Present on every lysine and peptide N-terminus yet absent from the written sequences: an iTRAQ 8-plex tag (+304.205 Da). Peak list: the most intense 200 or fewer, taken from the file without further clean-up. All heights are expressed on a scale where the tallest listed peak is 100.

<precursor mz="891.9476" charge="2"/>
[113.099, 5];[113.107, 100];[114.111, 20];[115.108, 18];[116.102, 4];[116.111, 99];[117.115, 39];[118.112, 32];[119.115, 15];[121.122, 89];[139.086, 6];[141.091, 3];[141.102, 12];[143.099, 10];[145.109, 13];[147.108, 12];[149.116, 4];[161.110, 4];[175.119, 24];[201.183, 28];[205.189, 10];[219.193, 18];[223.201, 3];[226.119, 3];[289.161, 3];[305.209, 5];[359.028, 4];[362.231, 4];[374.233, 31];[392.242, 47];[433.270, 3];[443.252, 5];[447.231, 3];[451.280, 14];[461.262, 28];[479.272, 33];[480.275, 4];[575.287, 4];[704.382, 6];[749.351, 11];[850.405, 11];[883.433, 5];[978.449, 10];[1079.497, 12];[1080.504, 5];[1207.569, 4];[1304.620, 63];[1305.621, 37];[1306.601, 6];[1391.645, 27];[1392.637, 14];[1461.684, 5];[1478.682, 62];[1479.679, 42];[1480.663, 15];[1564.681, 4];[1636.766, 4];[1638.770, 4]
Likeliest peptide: SSPQTQTSSQSANR
Probability: 0.99
Alternatives: none found
Modifications: only the fixed ones; Chemical formula: C63[13C]7H119N24[15N]O29; Calculated monoisotopic mass: 1781.8811 Da; Mass error: -0.2 ppm; Intensity explained: 71%; Bonds covered: 11 of 13; Taxon: Acanthochromis polyacanthus; Measured neutral mass: 1781.881 Da; Stretches of unproven order: S11-A12
Labelled peaks: 175.12 = y1+, 289.16 = y2+, 447.23 = y4+, 575.29 = y5+, 749.35 = y7+, 850.41 = y8+, 978.45 = y9+, 1079.50 = y10+, 1207.57 = y11+, 1304.62 = y12+, 1391.65 = y13+, 392.24 = b1+, 479.27 = b2+, 704.38 = b4+, 461.26 = b2-H2O+, 451.28 = a2+, 883.43 = p-NH3++, 226.12 = internal PQ, 305.21 = tag ion, 113.11 = tag reporter, 114.11 = tag reporter, 115.11 = tag reporter, 116.10 = tag reporter, 116.11 = tag reporter, 117.12 = tag reporter, 118.11 = tag reporter, 119.12 = tag reporter, 121.12 = tag reporter, 480.28 = b2+ 13C, 1080.50 = y10+ 13C, 1305.62 = y12+ 13C, 1392.64 = y13+ 13C

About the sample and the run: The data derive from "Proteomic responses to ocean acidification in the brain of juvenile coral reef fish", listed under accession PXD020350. Organism: Acanthochromis polyacanthus. Experimental condition: material: whole brain; time: juvenile, 5 weeks old; extract: protein, tryptic peptides, SCX fractionated; mixed channels: control and elevated CO2 (short-term, long-term, inter-generational) for sensitive and tolerant parental phenotypes. Digestion of the proteins employed trypsin. The spectra were recorded on Q Exactive HF.